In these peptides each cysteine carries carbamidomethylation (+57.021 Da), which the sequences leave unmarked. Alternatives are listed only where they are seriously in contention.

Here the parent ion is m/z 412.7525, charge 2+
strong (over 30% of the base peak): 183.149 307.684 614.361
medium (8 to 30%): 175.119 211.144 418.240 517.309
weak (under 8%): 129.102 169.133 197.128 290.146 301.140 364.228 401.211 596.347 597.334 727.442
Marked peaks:
- 175.119: y1 +R
- 290.146: y2 +D
- 418.240: y3 +K
- 517.309: y4 +V
- 614.361: y5 +P
- 307.684: y5^2
- 727.442: y6 +L
- 364.228: y6^2
- 211.144: b2 +PL
- 401.211: y3-NH3
- 596.347: y5-H2O
- 597.334: y5-NH3
- 183.149: a2
- 169.133: internal PV-CO
- 197.128: internal PV
ID: PLPVKDR
Reliability: 0.99
Modifications: none; Precursor mass error: -1.4 ppm; Share of listed intensity explained: 98%; Backbone bonds with an ion: 6 of 6; From protein: Ropporin-1-like protein (ROPN1L, Q96C74); Position in protein: 54-60; Taxon: Homo sapiens; Neutral mass: 823.490 Da

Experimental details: The sample was sourced from Homo sapiens. The experiment used HCD for fragmentation.